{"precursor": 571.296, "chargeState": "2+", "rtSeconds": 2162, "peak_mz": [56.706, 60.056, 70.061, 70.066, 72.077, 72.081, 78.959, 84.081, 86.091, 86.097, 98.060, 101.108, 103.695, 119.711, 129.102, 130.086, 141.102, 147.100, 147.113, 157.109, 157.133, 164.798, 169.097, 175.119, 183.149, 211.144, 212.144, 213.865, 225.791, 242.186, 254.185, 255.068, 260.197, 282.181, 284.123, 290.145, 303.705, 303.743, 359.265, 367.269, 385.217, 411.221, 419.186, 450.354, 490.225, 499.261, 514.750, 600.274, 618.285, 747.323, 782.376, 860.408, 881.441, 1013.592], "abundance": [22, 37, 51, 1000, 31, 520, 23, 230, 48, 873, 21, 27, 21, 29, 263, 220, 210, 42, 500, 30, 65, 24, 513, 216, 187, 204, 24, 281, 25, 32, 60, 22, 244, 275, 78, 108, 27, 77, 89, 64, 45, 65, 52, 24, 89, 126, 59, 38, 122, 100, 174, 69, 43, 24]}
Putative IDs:
#1 LPAIEQAEDR (confident, 99%)
Modified residues: none | Calculated monoisotopic mass: 1140.5775 Da | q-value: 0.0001 | Organism: Fructobacillus tropaeoli | Precursor neutral mass: 1140.577 Da | Order not shown by the fragments: none
Peaks accounted for:
y1+ 175.12
y2+ 290.15
y3+ 419.19
y4+ 490.23
y5+ 618.29
y6+ 747.32
y7+ 860.41
y9++ 514.75
b2+ 211.14
b3+ 282.18
y1-H2O+ 157.11
y5-H2O+ 600.27
a2+ 183.15
a3+ 254.19
int PA-CO 141.10
int PA 169.10
int PAIE 411.22
Imm-P 70.07
Imm-L/I 86.10
Another precursor seems to contribute: RVENPADVLK (2+, m/z 570.82): y1+ 147.11, y2+ 260.20, y3+ 359.27, b3+ 385.22, b4+ 499.26, b7+ 782.38, b8+ 881.44

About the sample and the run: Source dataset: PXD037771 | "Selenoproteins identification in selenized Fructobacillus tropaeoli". Taxonomy: Fructobacillus tropaeoli. Conditions of this sample: strain: CRL 2034; material: cell-free extract; medium: MRSf; time: 24 h growth; extract: size-exclusion chromatography selenium peak fraction, trypsin digest. The sample was digested using trypsin. Mass spectrometer: Q Exactive HF. Fragmentation method: HCD.